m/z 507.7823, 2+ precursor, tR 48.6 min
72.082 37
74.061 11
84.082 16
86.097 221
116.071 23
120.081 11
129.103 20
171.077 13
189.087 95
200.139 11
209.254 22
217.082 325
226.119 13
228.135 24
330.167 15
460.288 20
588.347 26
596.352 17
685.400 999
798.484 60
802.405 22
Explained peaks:
74.061,imm(T)
86.097,imm(L/I)
189.087,a2
217.082,b2
226.119,internal PQ
330.167,b3
460.288,y4
588.347,y5
596.352,internal PQRLT
685.400,y6
798.484,y7
Proposed peptides: {"SEIPQRLTA": "firm"}
Chemical formula: C43H75N13O15
Calculated mass: 1013.5506 Da
Cleavages seen: 4 of 8
From protein: SWI/SNF-related matrix-associated actin-dependent regulator of chromatin subfamily D member 3 (SMARCD3, Q6STE5)
Position in protein: 323-331

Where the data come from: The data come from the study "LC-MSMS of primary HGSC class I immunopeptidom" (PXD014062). This sample is of Homo sapiens origin. The sample: material: ovarian tumor tissue; clinical group: high-grade serous ovarian carcinoma; extract: MHC class I immunoprecipitated peptides (W6/32). Prep note: protease digestion skipped. Acquired on Q Exactive HF.